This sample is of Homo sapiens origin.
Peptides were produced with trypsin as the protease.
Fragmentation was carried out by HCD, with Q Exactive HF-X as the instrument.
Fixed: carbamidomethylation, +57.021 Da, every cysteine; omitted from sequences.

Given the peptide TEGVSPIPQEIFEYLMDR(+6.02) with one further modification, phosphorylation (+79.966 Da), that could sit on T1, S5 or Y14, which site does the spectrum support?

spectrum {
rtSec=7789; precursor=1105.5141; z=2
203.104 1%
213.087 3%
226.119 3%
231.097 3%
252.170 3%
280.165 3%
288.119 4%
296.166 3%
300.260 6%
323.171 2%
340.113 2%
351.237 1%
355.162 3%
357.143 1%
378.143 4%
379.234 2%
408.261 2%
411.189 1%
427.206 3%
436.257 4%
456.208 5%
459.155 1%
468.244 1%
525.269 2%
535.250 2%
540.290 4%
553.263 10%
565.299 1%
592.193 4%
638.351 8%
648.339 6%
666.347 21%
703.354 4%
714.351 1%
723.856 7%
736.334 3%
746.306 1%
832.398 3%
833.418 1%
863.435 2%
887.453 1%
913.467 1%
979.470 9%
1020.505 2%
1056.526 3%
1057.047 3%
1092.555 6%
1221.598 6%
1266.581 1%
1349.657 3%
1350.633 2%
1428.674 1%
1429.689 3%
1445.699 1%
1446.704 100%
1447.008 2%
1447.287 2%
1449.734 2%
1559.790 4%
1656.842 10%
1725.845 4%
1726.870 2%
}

The site of modification is S5; the peptide is TEGVS(+79.97)PIPQEIFEYLMDR(+6.02). b2 at 231.097 and b3 at 288.119: consistent with S5, not with T1. Checked against y7 at 979.470, y11 at 1446.704 and y13 at 1656.842: S5 fits, no fit for Y14.

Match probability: 0.99
Peaks accounted for:
1446.704 → y11
666.347 → b7-H3PO4
1656.842 → y13
553.263 → b6-H3PO4
979.470 → y7
723.856 → y11^2
1092.555 → y8
1221.598 → y9
456.208 → b5-H3PO4
436.257 → PIPQ internal
378.143 → S(+79.97)PI internal
1559.790 → y12
288.119 → b3
540.290 → y4
703.354 → y5
832.398 → y6
1056.526 → p-H3PO4^2
427.206 → y3
1429.689 → y11-NH3
355.162 → PQE internal
1349.657 → y10
213.087 → b2-H2O
226.119 → PQ internal
231.097 → b2
296.166 → y2
863.435 → y14-H3PO4^2
1020.505 → b10-H3PO4
468.244 → IPQE internal
746.306 → b7-H2O
203.104 → a2
565.299 → PIPQE internal